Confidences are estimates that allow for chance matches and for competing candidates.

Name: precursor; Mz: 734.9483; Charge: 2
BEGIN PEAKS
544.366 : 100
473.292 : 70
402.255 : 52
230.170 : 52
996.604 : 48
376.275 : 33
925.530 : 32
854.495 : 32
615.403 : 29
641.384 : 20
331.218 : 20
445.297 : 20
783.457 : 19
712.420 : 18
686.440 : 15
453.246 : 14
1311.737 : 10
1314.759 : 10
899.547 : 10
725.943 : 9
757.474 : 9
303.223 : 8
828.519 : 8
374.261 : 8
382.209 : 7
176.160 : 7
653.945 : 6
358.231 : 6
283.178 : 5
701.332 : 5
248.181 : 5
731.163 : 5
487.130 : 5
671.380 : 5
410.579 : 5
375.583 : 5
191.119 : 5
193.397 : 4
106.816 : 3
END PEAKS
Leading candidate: (tmt)-TAAPAAAAAPAK(tmt), probability 0.99
Modified residues: a TMT 6/10/11-plex tag on the N-terminus and a TMT 6/10/11-plex tag on K12; Molecular formula: C60[13C]8H115N15[15N]2O18; Precursor error: +0.4 ppm; Explained intensity: 87%; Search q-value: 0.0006; Measured neutral mass: 1467.882 Da; Stretches of unproven order: P10-A11
Peaks accounted for: whole tag (230.170), a1 (303.223), b1 (331.218), a2 (374.261), y1 (376.275), int. PAAAA (382.209), b2 (402.255), a3 (445.297), int. PAAAAA (453.246), b3 (473.292), y3 (544.366), y4 (615.403), b5 (641.384), y5 (686.440), b6 (712.420), prec-H2O^2 (725.943), y6 (757.474), b7 (783.457), y7 (828.519), b8 (854.495), y8 (899.547), b9 (925.530), y9 (996.604)

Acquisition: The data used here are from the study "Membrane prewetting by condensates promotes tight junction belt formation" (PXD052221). Source species: Canis lupus familiaris. Experimental condition: strain: MDCK-II. Protein digestion was performed with trypsin. The mass spectrometer used for acquisition was Orbitrap Fusion Lumos.